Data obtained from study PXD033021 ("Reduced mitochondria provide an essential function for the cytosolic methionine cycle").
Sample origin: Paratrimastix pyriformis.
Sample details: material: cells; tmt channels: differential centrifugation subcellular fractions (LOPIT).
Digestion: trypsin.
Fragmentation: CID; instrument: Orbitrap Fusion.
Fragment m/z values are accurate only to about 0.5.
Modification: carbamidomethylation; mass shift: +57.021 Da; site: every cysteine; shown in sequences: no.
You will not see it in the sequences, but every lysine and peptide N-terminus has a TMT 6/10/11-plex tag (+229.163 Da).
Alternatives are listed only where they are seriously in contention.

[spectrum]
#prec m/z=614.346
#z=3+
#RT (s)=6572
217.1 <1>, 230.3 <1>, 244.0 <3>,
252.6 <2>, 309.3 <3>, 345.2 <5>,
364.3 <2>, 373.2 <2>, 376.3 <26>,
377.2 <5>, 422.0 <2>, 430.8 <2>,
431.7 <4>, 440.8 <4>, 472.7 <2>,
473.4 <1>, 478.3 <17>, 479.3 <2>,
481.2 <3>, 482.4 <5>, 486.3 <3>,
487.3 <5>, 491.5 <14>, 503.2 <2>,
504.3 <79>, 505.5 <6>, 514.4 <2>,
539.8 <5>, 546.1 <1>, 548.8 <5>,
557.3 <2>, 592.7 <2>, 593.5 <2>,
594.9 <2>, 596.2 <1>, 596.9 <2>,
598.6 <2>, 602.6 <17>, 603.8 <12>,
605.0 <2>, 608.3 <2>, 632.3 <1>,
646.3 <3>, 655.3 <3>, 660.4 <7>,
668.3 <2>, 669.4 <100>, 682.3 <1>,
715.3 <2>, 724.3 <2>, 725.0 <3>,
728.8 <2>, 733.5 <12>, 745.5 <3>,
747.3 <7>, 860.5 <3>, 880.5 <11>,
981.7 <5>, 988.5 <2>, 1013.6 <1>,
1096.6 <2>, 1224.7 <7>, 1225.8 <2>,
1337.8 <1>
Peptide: FTPGTFTN[Deamidated]QIQK (prob. 0.99)
Mods: deamidation on N8
Theoretical neutral mass: 1840.0136 Da
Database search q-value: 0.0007
Measured neutral mass: 1840.016 Da
Assigned peaks: {"y(1)": 376.3, "y(2)": 504.3, "y(3)++": 309.3, "y(4)": 745.5, "y(5)": 860.5, "y(5)++": 430.8, "y(6)++": 481.2, "b(2)": 478.3, "b(6)": 880.5, "b(6)++": 440.8, "b(7)": 981.7, "b(7)++": 491.5, "b(8)": 1096.6, "b(8)++": 548.8, "b(9)": 1224.7, "b(10)++": 669.4, "y(2)-H2O": 486.3, "y(2)-NH3": 487.3, "b(6)-H2O++": 431.7, "b(7)-H2O++": 482.4, "b(8)-H2O++": 539.8, "b(10)-H2O++": 660.4, "b(5) or b(11)++": 733.5, "b(2) isotope": 479.3, "y(2) isotope": 505.5, "b(9) isotope": 1225.8}